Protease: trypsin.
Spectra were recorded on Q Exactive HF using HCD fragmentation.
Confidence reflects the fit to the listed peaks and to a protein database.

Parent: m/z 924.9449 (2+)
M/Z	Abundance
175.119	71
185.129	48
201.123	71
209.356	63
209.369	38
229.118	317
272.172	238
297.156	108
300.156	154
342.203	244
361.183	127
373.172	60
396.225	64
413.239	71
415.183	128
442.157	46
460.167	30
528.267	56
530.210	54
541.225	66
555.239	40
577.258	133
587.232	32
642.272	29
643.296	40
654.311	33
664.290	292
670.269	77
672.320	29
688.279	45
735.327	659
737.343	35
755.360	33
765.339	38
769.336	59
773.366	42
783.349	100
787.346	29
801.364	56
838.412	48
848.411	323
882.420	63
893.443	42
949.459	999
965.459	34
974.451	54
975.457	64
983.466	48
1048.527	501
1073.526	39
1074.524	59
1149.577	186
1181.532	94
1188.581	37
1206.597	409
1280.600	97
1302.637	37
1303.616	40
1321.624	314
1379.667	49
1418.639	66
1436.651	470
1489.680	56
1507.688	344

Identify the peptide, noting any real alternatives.
IDIADDGTVTIASSEGER (99%)

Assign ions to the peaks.
949.46  y9
735.33  y7
1048.53  y10
1436.65  y14
1206.60  y12
1507.69  y15
848.41  y8
229.12  b2
1321.62  y13
664.29  y6
342.20  b3
1149.58  y11
300.16  DIA internal
577.26  y5
415.18  DIAD internal
361.18  y3
783.35  b8-H2O
175.12  y1
413.24  b4
201.12  a2
1418.64  y14-H2O
882.42  b9-H2O
373.17  DGTV internal
1489.68  y15-H2O
801.36  b8
528.27  b5
983.47  b10-H2O
185.13  IA internal
773.37  a8
1303.62  y13-H2O
643.30  b6
1188.58  y12-H2O

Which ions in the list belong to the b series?
b2, b3, b4, b5, b6 and b8.

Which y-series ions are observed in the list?
y1, y3, y5, y6, y7, y8, y9, y10, y11, y12, y13, y14 and y15.

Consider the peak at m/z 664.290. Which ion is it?
You are looking at y6 at m/z 664.290, which corresponds to the last 6 residues (SSEGER), charge 1+.